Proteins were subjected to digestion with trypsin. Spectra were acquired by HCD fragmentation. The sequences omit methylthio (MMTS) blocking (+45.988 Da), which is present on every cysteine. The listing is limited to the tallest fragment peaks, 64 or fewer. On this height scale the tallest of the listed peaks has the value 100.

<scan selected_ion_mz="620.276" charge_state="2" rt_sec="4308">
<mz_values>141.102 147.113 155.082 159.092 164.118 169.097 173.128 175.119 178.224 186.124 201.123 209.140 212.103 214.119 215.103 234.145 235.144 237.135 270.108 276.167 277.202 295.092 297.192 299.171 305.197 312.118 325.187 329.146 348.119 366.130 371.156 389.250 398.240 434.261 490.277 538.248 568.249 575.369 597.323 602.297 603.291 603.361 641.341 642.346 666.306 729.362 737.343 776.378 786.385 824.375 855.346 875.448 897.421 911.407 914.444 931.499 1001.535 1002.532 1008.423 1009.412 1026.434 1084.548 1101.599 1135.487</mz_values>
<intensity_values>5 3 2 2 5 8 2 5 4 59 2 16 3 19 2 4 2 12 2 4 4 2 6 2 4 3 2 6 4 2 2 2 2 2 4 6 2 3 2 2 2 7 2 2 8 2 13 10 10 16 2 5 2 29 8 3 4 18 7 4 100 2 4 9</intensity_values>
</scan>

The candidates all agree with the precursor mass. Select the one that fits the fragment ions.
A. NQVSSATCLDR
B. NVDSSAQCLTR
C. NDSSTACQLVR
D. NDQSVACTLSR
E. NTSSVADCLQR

Final answer: B, NVDSSAQCLTR.

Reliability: 99%
Ion assignments:
175.12	y1
276.17	y2
389.25	y3
538.25	y4
666.31	y5
737.34	y6
824.38	y7
911.41	y8
1026.43	y9
214.12	b2
329.15	b3
1008.42	y9-H2O
1009.41	y9-NH3
312.12	b3-NH3
186.12	a2
215.10	internal VD